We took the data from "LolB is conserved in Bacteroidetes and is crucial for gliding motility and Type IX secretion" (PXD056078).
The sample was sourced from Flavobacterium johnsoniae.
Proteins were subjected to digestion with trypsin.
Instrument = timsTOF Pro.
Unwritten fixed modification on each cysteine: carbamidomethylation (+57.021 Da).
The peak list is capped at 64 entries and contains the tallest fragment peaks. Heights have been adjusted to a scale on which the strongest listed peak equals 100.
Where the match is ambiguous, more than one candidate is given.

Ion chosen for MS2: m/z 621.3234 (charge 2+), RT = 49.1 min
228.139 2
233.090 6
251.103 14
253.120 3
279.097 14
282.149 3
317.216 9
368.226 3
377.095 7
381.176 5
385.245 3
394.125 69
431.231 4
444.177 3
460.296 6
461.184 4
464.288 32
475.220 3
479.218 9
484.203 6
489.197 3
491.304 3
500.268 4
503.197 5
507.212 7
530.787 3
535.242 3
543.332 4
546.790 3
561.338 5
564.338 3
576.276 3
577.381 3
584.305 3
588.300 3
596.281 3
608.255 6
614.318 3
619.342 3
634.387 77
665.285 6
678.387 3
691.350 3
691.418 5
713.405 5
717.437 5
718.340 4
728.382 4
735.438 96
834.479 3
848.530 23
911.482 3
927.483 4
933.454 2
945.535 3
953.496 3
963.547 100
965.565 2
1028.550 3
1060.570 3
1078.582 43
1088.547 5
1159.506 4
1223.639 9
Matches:
- YDDLTGIFGLK (99%)
Modifications: none
Calculated monoisotopic mass: 1240.6340 Da
Error: -1.4 ppm
Matched intensity: 77%
Cleavages seen: 8 of 10
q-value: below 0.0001
From protein: Histidine--tRNA ligase (hisS, A5F9R5)
Location: 343-353
Residues the ladder does not order: G9-K11
Marked peaks:
- a2, 251.103
- b2, 279.097
- y3, 317.216
- y7++, 368.226
- int LTGI, 385.245
- b3, 394.125
- y4, 464.288
- a4, 479.218
- b4-H2O, 489.197
- b4, 507.212
- y10-H2O++, 530.787
- y5, 577.381
- b5, 608.255
- y6, 634.387
- b6, 665.285
- y7-H2O, 717.437
- y7, 735.438
- y8, 848.530
- y9-H2O, 945.535
- y9, 963.547
- y10-H2O, 1060.570
- y10, 1078.582